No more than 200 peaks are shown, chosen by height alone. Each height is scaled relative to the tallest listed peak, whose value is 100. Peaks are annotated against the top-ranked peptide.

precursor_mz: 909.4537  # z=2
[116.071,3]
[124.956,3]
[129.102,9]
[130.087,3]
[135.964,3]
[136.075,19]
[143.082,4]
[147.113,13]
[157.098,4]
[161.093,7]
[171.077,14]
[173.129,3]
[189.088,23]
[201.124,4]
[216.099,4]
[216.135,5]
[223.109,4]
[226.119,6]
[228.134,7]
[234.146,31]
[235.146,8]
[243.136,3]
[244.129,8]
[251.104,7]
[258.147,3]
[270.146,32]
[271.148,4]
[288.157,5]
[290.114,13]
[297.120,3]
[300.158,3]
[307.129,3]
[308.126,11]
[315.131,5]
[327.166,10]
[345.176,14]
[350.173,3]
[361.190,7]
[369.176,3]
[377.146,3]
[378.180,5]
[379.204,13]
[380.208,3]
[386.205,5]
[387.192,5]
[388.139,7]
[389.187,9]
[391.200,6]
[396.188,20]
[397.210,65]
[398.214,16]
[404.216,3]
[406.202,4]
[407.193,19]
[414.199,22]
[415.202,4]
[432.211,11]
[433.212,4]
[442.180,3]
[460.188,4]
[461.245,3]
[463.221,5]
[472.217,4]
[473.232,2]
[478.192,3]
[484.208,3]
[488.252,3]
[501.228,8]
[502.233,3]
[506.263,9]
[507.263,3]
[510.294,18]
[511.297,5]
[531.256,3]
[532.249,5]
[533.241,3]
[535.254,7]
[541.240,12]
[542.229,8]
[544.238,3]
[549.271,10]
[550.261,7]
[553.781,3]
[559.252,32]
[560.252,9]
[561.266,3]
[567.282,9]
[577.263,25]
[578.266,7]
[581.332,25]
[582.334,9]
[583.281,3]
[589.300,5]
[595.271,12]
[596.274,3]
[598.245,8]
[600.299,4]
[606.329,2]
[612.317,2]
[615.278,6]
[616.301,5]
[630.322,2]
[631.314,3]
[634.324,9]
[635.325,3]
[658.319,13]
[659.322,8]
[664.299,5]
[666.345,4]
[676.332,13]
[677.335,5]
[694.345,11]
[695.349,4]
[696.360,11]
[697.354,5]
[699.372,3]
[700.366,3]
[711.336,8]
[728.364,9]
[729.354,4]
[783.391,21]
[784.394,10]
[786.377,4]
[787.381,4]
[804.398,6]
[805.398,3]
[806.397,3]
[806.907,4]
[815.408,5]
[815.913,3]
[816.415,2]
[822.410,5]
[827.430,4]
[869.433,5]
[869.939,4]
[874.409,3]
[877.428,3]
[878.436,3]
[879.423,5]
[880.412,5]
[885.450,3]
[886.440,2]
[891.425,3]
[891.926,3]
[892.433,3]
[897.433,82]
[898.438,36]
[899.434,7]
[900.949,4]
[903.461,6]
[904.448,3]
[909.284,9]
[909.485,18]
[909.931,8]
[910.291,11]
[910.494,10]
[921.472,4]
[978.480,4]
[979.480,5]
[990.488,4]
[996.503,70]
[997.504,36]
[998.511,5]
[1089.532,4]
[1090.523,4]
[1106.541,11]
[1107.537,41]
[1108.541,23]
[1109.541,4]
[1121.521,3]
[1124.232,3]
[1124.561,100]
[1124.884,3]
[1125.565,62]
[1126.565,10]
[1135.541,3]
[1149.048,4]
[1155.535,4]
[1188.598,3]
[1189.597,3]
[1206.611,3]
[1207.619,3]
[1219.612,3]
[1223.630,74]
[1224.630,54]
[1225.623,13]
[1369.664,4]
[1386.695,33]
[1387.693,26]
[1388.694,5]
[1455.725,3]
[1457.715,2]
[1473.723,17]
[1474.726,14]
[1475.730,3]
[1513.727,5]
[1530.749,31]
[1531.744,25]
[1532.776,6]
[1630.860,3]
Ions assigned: 147.11 y1, 234.15 y2, 397.21 y3, 510.29 y4, 581.33 y5, 696.36 y6, 783.39 y7, 897.43 y8, 996.50 y9, 1124.56 y10, 1223.63 y11, 612.32 y11++, 1386.70 y12, 1473.72 y13, 1530.75 y14, 815.41 y15++, 189.09 b2, 288.16 b3, 345.18 b4, 432.21 b5, 595.27 b6, 694.35 b7, 822.41 b8, 921.47 b9, 129.10 y1-H2O, 130.09 y1-NH3, 216.14 y2-H2O, 879.42 y8-H2O, 880.41 y8-NH3, 979.48 y9-NH3, 1107.54 y10-NH3, 553.78 y10-H2O++, 1206.61 y11-NH3, 1369.66 y12-NH3, 1455.73 y13-H2O, 728.36 y13-H2O++, 1513.73 y14-NH3, 171.08 b2-H2O, 270.15 b3-H2O, 327.17 b4-H2O, 414.20 b5-H2O, 577.26 b6-H2O, 676.33 b7-H2O, 804.40 b8-H2O, 903.46 b9-H2O, 904.45 b9-NH3, 161.09 a2, 404.22 a5, 567.28 a6, 666.35 a7, 157.10 internal VG, 173.13 internal TV-CO, 201.12 internal TV, 223.11 internal SY-CO, 226.12 internal VGS-H2O, 228.13 internal VQ, 244.13 internal VGS, 251.10 internal SY, 258.15 internal TVG, 290.11 internal GSY-H2O, 300.16 internal DAI, 308.13 internal GSY, 350.17 internal SYV, 387.19 internal SDAI, 391.20 internal YVQ, 407.19 internal VGSY, 463.22 internal DAIY, 136.08 Imm-Y, 271.15 b3-H2O iso1, 398.21 y3 iso1, 415.20 b5-H2O iso1, 433.21 b5 iso1, 511.30 y4 iso1, 578.27 b6-H2O iso1, 582.33 y5 iso1, 596.27 b6 iso1, 677.34 b7-H2O iso1, 695.35 b7 iso1, 784.39 y7 iso1, 805.40 b8-H2O iso1, 806.40 b8-H2O iso2, 815.91 y15++ iso1, 816.42 y15++ iso2, 898.44 y8 iso1, 899.43 y8 iso2, 997.50 y9 iso1, 998.51 y9 iso2, 1108.54 y10-NH3 iso1, 1109.54 y10-NH3 iso2, 1125.57 y10 iso1, 1126.57 y10 iso2, 1207.62 y11-NH3 iso1, 1224.63 y11 iso1, 1225.62 y11 iso2, 1387.69 y12 iso1, 1388.69 y12 iso2, 1474.73 y13 iso1, 1475.73 y13 iso2, 1531.74 y14 iso1
Leading candidate: STVGSYVQVNSDAIYSK (prob. 99%)
PTMs: none
Mass error: +4.7 ppm
Cleavages seen: 15 of 16
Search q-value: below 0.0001
Protein: SUF system FeS cluster assembly SufBD core domain-containing protein (MMP1169, Q6LY24)
Residues: 68-84
Protein's organism: Methanococcus maripaludis
Order not fixed by the main ion series: S1-T2

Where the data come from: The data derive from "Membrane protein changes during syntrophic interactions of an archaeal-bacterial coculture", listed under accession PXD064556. Species in the dataset: Nitratidesulfovibrio vulgaris str. Hildenborough and Methanococcus maripaludis S2. Recorded for this sample: treatment: monoculture; material: whole cells; medium: CCMA medium, anaerobic, 37 °C; time: stationary phase. Proteins were proteolysed with trypsin. Acquisition details: instrument Orbitrap Exploris 480, fragmentation HCD.